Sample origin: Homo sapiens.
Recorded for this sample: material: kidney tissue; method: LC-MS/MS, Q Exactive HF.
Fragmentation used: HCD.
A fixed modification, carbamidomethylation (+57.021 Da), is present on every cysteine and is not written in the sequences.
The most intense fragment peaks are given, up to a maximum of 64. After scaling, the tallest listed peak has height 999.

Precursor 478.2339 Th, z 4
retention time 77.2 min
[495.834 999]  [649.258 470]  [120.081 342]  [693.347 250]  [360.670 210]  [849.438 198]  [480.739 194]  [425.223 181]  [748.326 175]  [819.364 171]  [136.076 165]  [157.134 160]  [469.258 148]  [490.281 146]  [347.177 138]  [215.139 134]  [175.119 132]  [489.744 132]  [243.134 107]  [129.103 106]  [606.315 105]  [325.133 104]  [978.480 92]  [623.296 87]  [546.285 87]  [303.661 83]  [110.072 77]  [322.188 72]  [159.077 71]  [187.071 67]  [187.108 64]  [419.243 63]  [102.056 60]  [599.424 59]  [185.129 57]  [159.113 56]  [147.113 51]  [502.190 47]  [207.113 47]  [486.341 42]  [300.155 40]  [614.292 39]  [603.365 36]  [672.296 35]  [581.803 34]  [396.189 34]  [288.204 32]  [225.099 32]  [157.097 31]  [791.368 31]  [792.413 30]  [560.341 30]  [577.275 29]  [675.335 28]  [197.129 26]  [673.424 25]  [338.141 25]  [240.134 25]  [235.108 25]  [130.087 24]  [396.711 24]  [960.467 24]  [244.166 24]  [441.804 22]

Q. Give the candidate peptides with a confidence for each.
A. FDRDDVALEGVSHFFR
ID confidence: 99%

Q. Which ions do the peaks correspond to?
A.
175.12: y1
322.19: y2
469.26: y3
606.32: y4
303.66: y4^2
693.35: y5
347.18: y5^2
792.41: y6
396.71: y6^2
849.44: y7
425.22: y7^2
978.48: y8
489.74: y8^2
546.29: y9^2
581.80: y10^2
649.26: b5
325.13: b5^2
748.33: b6
819.36: b7
675.34: y5-H2O
960.47: y8-H2O
480.74: y8-H2O^2
235.11: a2
791.37: a7
129.10: GV-CO internal
157.10: GV internal
157.13: AL-CO internal
159.08: EG-CO internal
159.11: VS-CO internal
185.13: AL internal
187.07: EG internal
187.11: VS internal
215.14: LE-CO internal
225.10: SH internal
243.13: LE internal
300.16: LEG internal
502.19: DRDD internal
102.06: imm E
110.07: imm H
120.08: imm F

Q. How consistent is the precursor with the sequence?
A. The calculated m/z is 478.2352, so the error is -2.8 ppm.